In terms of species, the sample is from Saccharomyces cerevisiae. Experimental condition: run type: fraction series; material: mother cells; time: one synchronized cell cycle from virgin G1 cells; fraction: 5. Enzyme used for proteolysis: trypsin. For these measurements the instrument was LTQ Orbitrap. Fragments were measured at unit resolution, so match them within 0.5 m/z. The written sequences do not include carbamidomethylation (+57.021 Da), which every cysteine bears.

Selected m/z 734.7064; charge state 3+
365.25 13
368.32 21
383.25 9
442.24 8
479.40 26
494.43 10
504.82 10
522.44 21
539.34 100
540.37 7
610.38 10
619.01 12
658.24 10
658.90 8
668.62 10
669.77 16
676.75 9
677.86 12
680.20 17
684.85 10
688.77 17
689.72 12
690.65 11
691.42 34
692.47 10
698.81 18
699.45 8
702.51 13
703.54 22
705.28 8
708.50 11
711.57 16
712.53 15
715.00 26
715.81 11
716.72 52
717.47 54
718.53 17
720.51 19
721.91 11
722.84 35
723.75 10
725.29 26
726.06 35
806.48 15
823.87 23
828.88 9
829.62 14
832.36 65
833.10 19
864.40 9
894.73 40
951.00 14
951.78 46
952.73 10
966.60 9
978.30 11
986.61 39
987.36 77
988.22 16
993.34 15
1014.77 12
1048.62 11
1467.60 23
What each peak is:
368.32,y7^2
442.24,y4
539.34,y5
540.37,y5 M+1
619.01,b11^2
669.77,y12^2
698.81,b12^2
717.47,y7-H2O
718.53,y7-H2O M+1
725.29,b13-H2O^2
806.48,y8
832.36,b15^2
864.40,b8
966.60,y9
993.34,b9
1014.77,b19^2
1467.60,b13
Peptide call: NVIAHTLDENECAPVPPAVR - highly likely, 90%
PTMs: only the fixed ones | Elemental formula: C94H152N28O31S | Intensity explained: 33% | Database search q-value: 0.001 | Precursor neutral mass: 2201.097 Da